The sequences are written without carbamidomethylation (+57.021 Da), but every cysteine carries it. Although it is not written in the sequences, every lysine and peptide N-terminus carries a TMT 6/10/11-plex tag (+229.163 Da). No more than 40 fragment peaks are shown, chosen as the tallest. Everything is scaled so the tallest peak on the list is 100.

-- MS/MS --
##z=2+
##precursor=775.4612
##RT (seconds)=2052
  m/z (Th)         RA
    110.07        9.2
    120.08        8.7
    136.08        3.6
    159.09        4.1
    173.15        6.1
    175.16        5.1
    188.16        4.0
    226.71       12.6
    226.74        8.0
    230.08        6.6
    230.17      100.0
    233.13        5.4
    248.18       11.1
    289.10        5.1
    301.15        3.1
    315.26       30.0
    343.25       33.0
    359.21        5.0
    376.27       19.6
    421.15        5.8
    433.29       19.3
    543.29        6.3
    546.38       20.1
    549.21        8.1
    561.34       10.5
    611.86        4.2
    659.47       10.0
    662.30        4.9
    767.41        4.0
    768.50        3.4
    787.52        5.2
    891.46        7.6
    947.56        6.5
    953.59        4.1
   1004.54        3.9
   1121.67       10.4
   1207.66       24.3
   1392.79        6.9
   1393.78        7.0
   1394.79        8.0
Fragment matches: 136.08 imm(Y), 230.17 intact tag, 315.26 a1+, 343.25 b1+, 376.27 y1+, 421.15 internal PYC, 433.29 y2+, 546.38 y3+, 549.21 internal PYCQ, 659.47 y4+, 662.30 internal PYCQI, 787.52 y5+, 891.46 b5+, 947.56 y6+, 1004.54 b6+, 1207.66 y8+
Rank 1: LPYCQILGK
Probability: 0.99
Calculated mass: 1548.9104 Da
Intensity explained: 66%
Observed mass: 1548.908 Da

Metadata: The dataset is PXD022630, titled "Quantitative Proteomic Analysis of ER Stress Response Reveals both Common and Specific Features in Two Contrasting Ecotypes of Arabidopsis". The biological source of the sample is Arabidopsis thaliana. Recorded for this sample: material: whole seedlings. The digesting enzyme was trypsin. Fragment spectra were generated by HCD and measured on Q Exactive.